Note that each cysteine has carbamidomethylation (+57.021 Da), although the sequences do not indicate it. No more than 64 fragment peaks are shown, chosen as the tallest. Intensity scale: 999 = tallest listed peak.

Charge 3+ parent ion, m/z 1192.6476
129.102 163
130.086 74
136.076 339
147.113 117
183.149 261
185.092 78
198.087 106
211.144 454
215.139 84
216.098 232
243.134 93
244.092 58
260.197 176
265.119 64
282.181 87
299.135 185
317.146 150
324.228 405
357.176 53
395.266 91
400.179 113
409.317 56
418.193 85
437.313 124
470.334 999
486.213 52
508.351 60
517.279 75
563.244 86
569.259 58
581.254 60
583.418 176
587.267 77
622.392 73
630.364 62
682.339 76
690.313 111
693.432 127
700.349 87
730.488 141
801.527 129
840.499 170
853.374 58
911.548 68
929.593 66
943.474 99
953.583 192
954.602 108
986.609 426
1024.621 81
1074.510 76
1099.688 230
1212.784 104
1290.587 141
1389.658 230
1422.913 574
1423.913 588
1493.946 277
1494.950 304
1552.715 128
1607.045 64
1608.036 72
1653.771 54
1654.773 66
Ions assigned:
mz,ion
147.113,y1
260.197,y2
470.334,y4
583.418,y5
730.488,y6
801.527,y7
986.609,y9
1099.688,y10
1212.784,y11
1422.913,y13
1493.946,y14
1607.045,y15
243.134,b2
357.176,b3
587.267,b5
700.349,b6
943.474,b8
1074.510,b9
1290.587,b11
1389.658,b12
1552.715,b13
1653.771,b14
129.102,y1-H2O
130.086,y1-NH3
953.583,y18-NH3 2+
569.259,b5-H2O
682.339,b6-H2O
215.139,a2
183.149,PL-CO internal
198.087,TN-H2O internal
211.144,PL internal
216.098,TN internal
244.092,EN internal
265.119,YT internal
282.181,IAP internal
299.135,TTN-H2O internal
317.146,TTN internal
324.228,PLL internal
395.266,IAPL internal
418.193,TTNT internal
437.313,PLLL internal
622.392,PLLLGQ internal
136.076,imm Y
1423.913,y13 M+1
1494.950,y14 M+1
1608.036,y15 M+1
1654.773,b14 M+1
Rank 1: LENETLKDMSEVYTTNTIAPLLLGQAFLPLLK
Certainty: 0.99
Runners-up: n/a
Modifications: none
Formula: C163H267N37O50S
Calculated monoisotopic mass: 3574.9208 Da
Mass error: +0.0 ppm
Share of listed intensity explained: 86%
Cleavages seen: 22 of 31
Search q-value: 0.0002
Observed mass: 3574.921 Da

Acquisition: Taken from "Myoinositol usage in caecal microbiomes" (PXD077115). The sample is from Gallus gallus. The study asks how gut bacteria of laying hens use myo-inositol, using anaerobic enrichment cultures from ileal and caecal digesta of three hens grown in minimal medium without myo-inositol, with unlabelled myo-inositol or with 13C-labelled myo-inositol. Cultures were sampled over a 36 h time course for metaproteomics with protein stable-isotope probing and 13C-NMR metabolomics. Sample details: material: enrichment culture cell pellet from caecal digesta; treatment: 13C-labelled myo-inositol, 1 mM; dose: 1 mM; time: 8 hour incubation; medium: anaerobic minimal medium, 39 °C. The peptides come from proteins digested with trypsin. For these measurements the instrument was Q Exactive HF and fragmentation was done by HCD.